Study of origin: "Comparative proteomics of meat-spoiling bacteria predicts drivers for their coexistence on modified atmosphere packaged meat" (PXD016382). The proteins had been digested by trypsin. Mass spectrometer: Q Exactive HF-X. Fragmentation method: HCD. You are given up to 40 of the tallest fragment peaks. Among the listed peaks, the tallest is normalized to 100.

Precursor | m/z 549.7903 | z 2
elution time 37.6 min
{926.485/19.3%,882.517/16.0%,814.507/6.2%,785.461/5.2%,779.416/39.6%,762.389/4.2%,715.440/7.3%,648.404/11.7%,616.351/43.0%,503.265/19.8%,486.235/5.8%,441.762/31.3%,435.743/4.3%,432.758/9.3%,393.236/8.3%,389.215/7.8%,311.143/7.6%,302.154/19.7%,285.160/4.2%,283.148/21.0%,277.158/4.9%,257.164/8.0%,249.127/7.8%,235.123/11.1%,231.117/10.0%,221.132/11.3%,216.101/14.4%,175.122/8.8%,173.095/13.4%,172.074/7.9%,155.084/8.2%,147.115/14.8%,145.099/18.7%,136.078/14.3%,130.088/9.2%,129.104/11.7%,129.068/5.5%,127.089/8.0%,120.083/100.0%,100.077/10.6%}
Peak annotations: 147.115 y1 +K | 389.215 y3 +NQ | 503.265 y4 +N | 616.351 y5 +L | 779.416 y6 +Y | 926.485 y7 +F | 173.095 b2 +AT | 129.104 y1-18 | 130.088 y1-17 | 257.164 y2-18 | 486.235 y4-17 | 762.389 y6-17 | 155.084 b2-18 | 302.154 b3-18 | 145.099 a2 | 221.132 int TF-28 | 231.117 int TF-18 | 249.127 int TF | 277.158 int YL | 283.148 int FY-28 | 311.143 int FY | 120.083 imm F | 136.078 imm Y
Leading candidate: ATFYLNNQK (prob. 99%)
Modified residues: none | Theoretical neutral mass: 1097.5506 Da | Bond coverage: 6 of 8 | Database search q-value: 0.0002 | Observed mass: 1097.566 Da